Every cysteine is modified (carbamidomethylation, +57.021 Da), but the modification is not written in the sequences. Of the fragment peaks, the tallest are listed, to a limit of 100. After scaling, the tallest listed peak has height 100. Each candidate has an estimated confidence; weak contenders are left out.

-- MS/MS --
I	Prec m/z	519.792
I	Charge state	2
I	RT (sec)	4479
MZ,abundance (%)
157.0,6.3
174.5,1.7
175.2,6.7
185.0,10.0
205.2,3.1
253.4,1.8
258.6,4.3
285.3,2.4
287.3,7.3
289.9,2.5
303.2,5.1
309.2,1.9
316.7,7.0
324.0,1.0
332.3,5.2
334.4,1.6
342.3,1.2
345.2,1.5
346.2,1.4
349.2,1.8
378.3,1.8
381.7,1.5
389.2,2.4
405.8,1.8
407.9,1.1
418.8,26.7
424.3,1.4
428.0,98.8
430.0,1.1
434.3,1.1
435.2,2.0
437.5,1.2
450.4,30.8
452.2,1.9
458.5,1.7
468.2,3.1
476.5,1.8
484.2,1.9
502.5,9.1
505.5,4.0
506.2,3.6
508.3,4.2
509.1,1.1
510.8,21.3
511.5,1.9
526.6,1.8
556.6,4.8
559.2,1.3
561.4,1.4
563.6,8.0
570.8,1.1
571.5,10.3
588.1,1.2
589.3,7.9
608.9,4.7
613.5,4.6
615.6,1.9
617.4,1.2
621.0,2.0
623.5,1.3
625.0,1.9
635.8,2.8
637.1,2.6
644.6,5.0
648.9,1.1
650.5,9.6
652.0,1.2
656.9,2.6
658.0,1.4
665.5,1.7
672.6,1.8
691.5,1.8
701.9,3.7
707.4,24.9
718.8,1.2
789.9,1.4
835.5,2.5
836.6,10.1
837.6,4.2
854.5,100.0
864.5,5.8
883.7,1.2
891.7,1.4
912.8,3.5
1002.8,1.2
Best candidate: AIFGSIFQR (confident)
Elemental formula: C49H75N13O12
Matched intensity: 70%
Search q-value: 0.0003
From protein: Cytochrome P450 (GGE66_006429, A0A7X0DW49)
Neutral mass: 1037.569 Da
Fragment annotation: 175.2 y(1) | 185.0 b(2) | 285.3 y(2)-18 | 303.2 y(2) | 332.3 b(3) | 389.2 b(4) | 418.8 y(7)-18^2 | 428.0 y(7)^2 | 450.4 y(3) | 510.8 prec-18^2 | 563.6 y(4) | 571.5 b(6)-18 | 589.3 b(6) | 650.5 y(5) | 707.4 y(6) | 836.6 y(7)-18 or a(8) | 854.5 y(7) | 864.5 b(8)

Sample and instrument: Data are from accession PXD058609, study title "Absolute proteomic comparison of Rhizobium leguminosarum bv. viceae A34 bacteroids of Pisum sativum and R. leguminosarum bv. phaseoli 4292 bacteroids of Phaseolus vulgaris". Bacteroid proteomes of near isogenic Rhizobium leguminosarum strains were compared between pea nodules (bv. viciae A34) and common bean nodules (bv. phaseoli 4292). Absolute protein abundance was measured with a Hi3 spike-in standard, using three biological replicates each run three times. The protein sample was treated with trypsin for digestion. These are CID spectra acquired on LTQ Orbitrap. Fragment tolerance: 0.5 m/z.